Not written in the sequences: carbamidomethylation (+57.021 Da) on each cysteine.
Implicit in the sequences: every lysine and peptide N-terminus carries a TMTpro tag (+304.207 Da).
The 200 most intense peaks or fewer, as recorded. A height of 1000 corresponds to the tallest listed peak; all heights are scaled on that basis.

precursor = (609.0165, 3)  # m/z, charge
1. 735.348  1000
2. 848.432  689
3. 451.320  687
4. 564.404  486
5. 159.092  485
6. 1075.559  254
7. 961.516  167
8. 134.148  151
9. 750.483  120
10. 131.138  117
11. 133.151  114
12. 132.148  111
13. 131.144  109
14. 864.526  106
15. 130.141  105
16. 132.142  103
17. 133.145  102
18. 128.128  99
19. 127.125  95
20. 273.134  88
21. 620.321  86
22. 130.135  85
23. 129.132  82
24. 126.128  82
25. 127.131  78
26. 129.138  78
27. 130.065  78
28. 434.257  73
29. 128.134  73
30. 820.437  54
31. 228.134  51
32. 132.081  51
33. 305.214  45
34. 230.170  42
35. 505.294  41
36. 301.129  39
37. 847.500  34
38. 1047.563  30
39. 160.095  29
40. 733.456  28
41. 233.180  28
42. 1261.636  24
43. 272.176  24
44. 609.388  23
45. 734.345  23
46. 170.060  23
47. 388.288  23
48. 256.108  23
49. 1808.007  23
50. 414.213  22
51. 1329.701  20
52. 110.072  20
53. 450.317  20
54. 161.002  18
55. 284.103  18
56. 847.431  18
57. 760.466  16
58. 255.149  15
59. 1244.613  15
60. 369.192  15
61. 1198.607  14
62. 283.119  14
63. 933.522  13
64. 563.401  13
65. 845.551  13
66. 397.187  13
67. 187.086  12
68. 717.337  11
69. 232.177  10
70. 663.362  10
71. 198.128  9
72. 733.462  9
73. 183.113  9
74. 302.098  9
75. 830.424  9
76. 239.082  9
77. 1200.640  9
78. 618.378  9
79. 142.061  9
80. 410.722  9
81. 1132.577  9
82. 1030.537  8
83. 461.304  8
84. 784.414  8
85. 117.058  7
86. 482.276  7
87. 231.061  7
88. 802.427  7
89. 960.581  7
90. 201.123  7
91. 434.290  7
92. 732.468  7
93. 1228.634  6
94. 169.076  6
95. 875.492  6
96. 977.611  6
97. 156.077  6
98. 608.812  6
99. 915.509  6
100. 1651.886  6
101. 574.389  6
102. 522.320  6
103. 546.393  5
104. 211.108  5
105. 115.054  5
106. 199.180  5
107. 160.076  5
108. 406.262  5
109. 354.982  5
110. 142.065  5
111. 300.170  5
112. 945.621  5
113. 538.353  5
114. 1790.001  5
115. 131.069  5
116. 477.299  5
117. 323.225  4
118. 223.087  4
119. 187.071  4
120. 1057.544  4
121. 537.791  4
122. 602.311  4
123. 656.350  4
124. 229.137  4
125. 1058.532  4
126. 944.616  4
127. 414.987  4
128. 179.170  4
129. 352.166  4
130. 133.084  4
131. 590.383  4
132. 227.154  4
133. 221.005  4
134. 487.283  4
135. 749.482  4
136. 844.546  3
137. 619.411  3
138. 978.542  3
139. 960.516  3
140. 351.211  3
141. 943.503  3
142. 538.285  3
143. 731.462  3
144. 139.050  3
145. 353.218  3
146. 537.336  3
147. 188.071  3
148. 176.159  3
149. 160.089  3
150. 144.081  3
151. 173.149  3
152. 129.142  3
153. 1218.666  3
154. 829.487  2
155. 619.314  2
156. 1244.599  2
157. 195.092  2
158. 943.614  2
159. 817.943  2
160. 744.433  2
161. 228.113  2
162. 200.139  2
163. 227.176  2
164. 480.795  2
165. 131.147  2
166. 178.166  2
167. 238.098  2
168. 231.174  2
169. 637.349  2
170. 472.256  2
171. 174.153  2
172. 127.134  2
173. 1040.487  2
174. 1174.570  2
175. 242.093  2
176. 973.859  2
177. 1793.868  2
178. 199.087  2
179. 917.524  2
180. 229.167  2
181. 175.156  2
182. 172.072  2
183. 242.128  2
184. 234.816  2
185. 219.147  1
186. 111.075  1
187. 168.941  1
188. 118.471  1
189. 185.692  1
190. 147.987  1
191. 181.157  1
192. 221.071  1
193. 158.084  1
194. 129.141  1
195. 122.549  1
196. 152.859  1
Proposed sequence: EADDIINWLK
Estimated probability: 99%
Modified residues: only the fixed ones
Molecular formula: C71[13C]14H135N15[15N]4O24
Precursor error: -0.1 ppm
Intensity explained: 87%
Protein match: Protein disulfide-isomerase (P4HB, A0A9F2R4S6)
Position in protein: 126-135
Organism: Python bivittatus
Assigned peaks: 126.128 [tag reporter]; 127.125 [tag reporter]; 127.131 [tag reporter]; 127.134 [tag reporter]; 128.128 [tag reporter]; 128.134 [tag reporter]; 129.132 [tag reporter]; 129.138 [tag reporter]; 129.141 [tag reporter]; 129.142 [tag reporter]; 130.135 [tag reporter]; 130.141 [tag reporter]; 131.138 [tag reporter]; 131.144 [tag reporter]; 131.147 [tag reporter]; 132.142 [tag reporter]; 132.148 [tag reporter]; 133.145 [tag reporter]; 133.151 [tag reporter]; 134.148 [tag reporter]; 159.092 [W immonium]; 160.095 [W immonium isotope]; 187.071 [internal AD]; 199.180 [internal II-CO]; 200.139 [internal IN-CO]; 227.176 [internal II]; 228.134 [internal IN]; 229.137 [internal IN isotope]; 231.061 [internal DD]; 272.176 [internal WL-CO]; 273.134 [internal NW-CO]; 300.170 [internal WL]; 301.129 [internal NW]; 302.098 [internal ADD]; 305.214 [intact tag]; 406.262 [a1]; 414.213 [internal INW]; 434.257 [b1]; 434.290 [y1-NH3]; 451.320 [y1]; 477.299 [a2]; 480.795 [y5-NH3^2+]; 487.283 [b2-H2O]; 505.294 [b2]; 537.336 [y6-NH3^2+]; 546.393 [y2-H2O]; 564.404 [y2]; 602.311 [b3-H2O]; 620.321 [b3]; 717.337 [b4-H2O]; 732.468 [y3-H2O]; 733.456 [y3-NH3]; 735.348 [b4]; 750.483 [y3]; 820.437 [a5]; 830.424 [b5-H2O]; 847.500 [y4-NH3]; 848.432 [b5]; 864.526 [y4]; 933.522 [a6]; 943.503 [b6-H2O]; 960.581 [y5-NH3]; 961.516 [b6]; 977.611 [y5]; 1047.563 [a7]; 1057.544 [b7-H2O]; 1058.532 [b7-NH3]; 1075.559 [b7]; 1244.613 [b8-NH3]; 1261.636 [b8]

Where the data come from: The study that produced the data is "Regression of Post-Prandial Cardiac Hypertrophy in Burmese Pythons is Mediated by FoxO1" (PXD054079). Sample origin: Python bivittatus. Experimental condition: material: heart ventricle tissue; mixed: pooled feeding timepoints (TMT multiplex). Proteolytic enzyme: trypsin. Recorded on Q Exactive HF-X. Peaks come from MaxQuant's processed lists, in which most multiply charged fragments are given as 1+.